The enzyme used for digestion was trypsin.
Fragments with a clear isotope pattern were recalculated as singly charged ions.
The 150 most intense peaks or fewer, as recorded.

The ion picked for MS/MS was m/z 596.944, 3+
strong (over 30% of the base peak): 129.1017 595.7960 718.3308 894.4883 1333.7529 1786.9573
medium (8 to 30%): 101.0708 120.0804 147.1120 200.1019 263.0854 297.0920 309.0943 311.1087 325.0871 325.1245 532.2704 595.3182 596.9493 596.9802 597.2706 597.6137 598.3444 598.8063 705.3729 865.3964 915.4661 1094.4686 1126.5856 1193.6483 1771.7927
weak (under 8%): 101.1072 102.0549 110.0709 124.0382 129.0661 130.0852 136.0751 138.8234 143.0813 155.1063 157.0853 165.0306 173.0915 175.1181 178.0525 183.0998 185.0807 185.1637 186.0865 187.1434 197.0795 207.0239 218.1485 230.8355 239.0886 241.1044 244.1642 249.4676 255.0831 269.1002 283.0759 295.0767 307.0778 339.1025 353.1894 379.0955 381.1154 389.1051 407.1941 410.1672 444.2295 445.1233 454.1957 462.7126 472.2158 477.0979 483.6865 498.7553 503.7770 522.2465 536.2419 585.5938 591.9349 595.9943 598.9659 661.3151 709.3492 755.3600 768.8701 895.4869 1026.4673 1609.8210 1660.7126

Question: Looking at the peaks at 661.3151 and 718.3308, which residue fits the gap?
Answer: They sit 57.0157 apart, and that matches glycine (G) (residue mass 57.0215).

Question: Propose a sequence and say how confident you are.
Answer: KYKDM(ox)NQFGEGEQAK 0.99

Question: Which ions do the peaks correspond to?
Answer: 129.1017 [y1-H2O], 718.3308 [y7], 865.3964 [y8], 147.1120 [y1], 101.0708 [immonium Q], 120.0804 [immonium F], 532.2704 [y5], 1660.7126 [y14], 102.0549 [immonium E], 218.1485 [y2], 462.7126 [b7²⁺], 661.3151 [y6], 136.0751 [immonium Y], 454.1957 [b7-NH3²⁺], 536.2419 [b8²⁺], 130.0852 [y1-NH3], 101.1072 [a1]